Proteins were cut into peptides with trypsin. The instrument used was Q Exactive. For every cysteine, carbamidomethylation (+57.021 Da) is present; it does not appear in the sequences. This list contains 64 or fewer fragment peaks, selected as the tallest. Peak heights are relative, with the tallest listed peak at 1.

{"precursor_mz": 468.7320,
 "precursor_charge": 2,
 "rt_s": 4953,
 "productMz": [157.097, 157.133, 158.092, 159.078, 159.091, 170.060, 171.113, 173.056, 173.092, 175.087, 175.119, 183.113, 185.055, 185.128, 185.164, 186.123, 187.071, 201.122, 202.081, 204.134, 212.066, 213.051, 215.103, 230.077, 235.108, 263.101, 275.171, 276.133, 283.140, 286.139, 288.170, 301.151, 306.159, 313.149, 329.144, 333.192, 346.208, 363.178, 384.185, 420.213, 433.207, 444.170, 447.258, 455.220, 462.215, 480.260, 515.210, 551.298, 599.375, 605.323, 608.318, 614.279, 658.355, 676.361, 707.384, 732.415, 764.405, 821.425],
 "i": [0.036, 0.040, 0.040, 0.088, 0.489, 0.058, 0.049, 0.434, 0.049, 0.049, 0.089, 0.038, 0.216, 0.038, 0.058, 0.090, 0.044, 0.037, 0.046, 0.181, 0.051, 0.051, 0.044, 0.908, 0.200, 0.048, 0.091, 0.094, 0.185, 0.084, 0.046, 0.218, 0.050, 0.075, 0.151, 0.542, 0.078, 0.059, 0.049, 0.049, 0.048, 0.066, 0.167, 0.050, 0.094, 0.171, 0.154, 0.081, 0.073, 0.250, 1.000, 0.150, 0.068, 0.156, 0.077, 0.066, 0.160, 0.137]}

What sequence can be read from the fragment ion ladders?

Precursor neutral mass is 935.449 Da (m/z 468.7320, charge state 2+).

y series from the C-terminal end, starting value H2O + H+ (19.018):
y2 333.192: +314.174 = a gap (could be K + W, in either order)
y3 480.260: +147.068 = F
y4 551.298: +71.038 = A
y5 608.318: +57.020 = G
y6 707.384: +99.066 = V
y7 764.405: +57.021 = G
y8 821.425: +57.020 = G
Step from the last y ion to MH+: 115.03 = tentatively D

Here is the b series, read from the N-terminus and starting from a proton (1.007):
b2 173.056: +172.049 = a gap (could be D + G, in either order)
b3 230.077: +57.021 = G
b4 329.144: +99.067 = V

Reading, N- to C-terminus: <gap 115.03>GGVGAF<gap 314.174> (unresolved stretches are given as masses).

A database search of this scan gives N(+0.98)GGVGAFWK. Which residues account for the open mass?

115.03: N(+0.98), 115.027 by calculation
314.174: WK, 314.174 by calculation
Whole peptide: calculated 935.450 Da, measured 935.449.

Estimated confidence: secure, 99%
Marked peaks:
* 157.097 = int. GV
* 159.091 = imm(W)
* 173.056 = b2
* 202.081 = a3
* 212.066 = b3-H2O
* 213.051 = b3-NH3
* 230.077 = b3
* 276.133 = int. GAF
* 301.151 = a4
* 329.144 = b4
* 333.192 = y2
* 462.215 = int. GAFW
* 480.260 = y3
* 551.298 = y4
* 608.318 = y5
* 707.384 = y6
* 764.405 = y7
* 821.425 = y8